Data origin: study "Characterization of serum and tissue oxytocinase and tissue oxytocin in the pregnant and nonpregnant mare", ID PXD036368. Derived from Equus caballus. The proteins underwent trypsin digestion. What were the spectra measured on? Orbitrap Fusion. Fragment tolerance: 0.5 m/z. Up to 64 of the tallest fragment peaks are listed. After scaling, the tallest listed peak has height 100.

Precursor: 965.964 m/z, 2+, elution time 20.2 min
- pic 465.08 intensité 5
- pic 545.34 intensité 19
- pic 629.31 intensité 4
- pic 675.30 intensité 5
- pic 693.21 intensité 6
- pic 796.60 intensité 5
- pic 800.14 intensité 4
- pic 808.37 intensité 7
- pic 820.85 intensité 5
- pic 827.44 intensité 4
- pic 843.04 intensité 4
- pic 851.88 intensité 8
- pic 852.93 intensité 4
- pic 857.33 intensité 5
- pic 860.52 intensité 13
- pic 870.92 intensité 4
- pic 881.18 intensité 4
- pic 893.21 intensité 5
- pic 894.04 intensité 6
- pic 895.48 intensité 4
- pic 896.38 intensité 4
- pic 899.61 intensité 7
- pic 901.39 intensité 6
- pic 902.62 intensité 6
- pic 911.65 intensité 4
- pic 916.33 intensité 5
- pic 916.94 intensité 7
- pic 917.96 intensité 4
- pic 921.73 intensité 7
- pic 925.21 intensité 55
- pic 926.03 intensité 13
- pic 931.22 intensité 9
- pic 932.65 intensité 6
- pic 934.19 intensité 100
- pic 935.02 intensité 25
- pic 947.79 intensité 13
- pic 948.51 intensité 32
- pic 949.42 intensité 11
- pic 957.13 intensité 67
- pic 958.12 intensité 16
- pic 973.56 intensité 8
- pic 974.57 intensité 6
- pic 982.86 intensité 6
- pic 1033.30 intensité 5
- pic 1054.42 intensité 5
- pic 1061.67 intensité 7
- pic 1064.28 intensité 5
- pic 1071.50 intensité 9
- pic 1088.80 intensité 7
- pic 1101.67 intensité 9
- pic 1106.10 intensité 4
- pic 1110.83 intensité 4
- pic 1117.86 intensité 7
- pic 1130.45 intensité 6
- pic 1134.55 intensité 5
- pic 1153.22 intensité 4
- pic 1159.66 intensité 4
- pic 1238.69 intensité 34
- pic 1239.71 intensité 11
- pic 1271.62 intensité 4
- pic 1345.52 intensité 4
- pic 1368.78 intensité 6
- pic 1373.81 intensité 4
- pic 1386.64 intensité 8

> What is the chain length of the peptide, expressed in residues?
The peptide is 16 residues long.

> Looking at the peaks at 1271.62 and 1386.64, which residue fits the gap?
The spacing comes out at 115.02. That corresponds to aspartate (D), residue mass 115.03.

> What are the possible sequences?
EVSM[Oxidation]DDHKLSLDELQR
Posterior probability: 99%
Alternatives: n/a

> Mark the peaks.
957.13: precursor-H2O^2+, 1238.69: y10, 545.34: y4, 860.52: y7, 1239.71: y10 iso1, 1071.50: b9, 1101.67: y9, 1386.64: b12, 851.88: y14^2+, 973.56: y8, 808.37: y13^2+, 974.57: y8 iso1, 693.21: b6, 675.30: b6-H2O, 1054.42: b9-NH3, 1271.62: b11

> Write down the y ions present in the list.
y4, y7, y8, y9, y10, y13 and y14.

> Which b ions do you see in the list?
b6, b9, b11 and b12.

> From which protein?
Sodium/potassium-transporting ATPase subunit alpha-1 (ATP1A1, P18907), residues 36 to 51 (other genes whose proteins hold it: 1).